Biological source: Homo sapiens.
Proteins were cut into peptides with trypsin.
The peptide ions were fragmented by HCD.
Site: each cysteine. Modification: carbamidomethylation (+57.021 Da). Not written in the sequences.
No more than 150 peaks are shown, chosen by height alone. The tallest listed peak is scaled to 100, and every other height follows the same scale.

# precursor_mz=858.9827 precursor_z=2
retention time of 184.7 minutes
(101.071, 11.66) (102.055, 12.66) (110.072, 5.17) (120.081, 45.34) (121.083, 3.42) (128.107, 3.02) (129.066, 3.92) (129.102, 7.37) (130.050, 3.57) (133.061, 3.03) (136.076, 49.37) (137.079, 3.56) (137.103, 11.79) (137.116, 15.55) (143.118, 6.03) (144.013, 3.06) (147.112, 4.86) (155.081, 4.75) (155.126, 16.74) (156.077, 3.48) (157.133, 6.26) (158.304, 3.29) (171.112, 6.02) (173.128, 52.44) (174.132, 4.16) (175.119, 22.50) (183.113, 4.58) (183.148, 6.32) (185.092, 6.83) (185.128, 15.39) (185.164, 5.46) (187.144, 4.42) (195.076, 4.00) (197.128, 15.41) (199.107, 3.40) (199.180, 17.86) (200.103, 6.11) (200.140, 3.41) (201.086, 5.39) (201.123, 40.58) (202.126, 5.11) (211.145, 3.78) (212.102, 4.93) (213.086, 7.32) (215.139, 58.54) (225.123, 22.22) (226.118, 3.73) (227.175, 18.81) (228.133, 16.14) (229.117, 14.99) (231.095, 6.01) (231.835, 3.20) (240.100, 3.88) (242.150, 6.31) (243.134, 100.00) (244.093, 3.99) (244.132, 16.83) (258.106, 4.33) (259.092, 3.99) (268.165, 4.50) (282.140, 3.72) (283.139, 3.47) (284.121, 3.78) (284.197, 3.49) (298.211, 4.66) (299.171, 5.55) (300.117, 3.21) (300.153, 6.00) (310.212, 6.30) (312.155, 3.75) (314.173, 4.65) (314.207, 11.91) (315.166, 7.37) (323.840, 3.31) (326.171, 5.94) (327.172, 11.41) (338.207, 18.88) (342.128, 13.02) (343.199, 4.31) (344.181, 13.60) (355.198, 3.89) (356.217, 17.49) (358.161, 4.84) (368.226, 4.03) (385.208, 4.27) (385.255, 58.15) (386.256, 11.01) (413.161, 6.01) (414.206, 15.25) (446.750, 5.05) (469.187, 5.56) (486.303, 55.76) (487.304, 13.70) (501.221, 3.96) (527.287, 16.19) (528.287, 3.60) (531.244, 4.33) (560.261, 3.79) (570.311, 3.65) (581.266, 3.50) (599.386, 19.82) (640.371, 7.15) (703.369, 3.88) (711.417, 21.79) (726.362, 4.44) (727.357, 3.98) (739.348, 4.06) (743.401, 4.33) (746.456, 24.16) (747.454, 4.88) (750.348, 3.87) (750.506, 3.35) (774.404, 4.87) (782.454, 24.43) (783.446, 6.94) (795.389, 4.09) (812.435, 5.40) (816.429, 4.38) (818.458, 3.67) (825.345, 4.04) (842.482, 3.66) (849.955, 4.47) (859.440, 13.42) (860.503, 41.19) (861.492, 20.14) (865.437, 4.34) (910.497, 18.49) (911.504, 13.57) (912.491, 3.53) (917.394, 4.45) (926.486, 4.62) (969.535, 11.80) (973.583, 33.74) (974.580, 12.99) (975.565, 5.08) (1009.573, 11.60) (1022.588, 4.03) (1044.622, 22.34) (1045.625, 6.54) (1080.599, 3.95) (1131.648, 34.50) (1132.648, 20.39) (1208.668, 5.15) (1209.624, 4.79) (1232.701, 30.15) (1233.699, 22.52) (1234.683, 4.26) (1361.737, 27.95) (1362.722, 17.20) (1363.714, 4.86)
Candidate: ELIQ(deam)TSALNFLTPLR
Est. probability: 99%
Modified residues: deamidation on Q4 | Formula: C78H129N19O24 | Monoisotopic mass: 1715.9458 Da | Precursor mass error: +2.9 ppm | Matched intensity: 49% | Source protein: Endophilin-B1 (SH3GLB1, Q9Y371) | Protein positions: 134-148 | Taxon: Homo sapiens | Residues whose order the peaks leave open: E1-L2, L8-N9, P13-L14
Labelled peaks: 175.119 y1, 385.255 y3, 486.303 y4, 599.386 y5, 746.456 y6, 973.583 y8, 1044.622 y9, 1131.648 y10, 1232.701 y11, 1361.737 y12, 243.134 b2, 356.217 b3, 368.226 y3-NH3, 842.482 y7-H2O, 225.123 b2-H2O, 338.207 b3-H2O, 726.362 b7-H2O, 727.357 b7-NH3, 102.055 a1, 215.139 a2, 157.133 internal-AL-CO, 171.112 internal-TP-CO, 183.148 internal-PL-CO, 185.128 internal-AL, 199.107 internal-TP, 199.180 internal-LI-CO, 200.140 internal-LN-CO, 211.145 internal-PL, 213.086 internal-Q(deam)T-H2O, 227.175 internal-LI, 228.133 internal-LN, 231.095 internal-Q(deam)T, 299.171 internal-ALN, 326.171 internal-IQ(deam)T-H2O, 344.181 internal-IQ(deam)T, 120.081 imm(F), 121.083 imm(F)+i, 386.256 y3+i, 487.304 y4+i, 747.454 y6+i, 974.580 y8+i, 1045.625 y9+i, 1132.648 y10+i, 1233.699 y11+i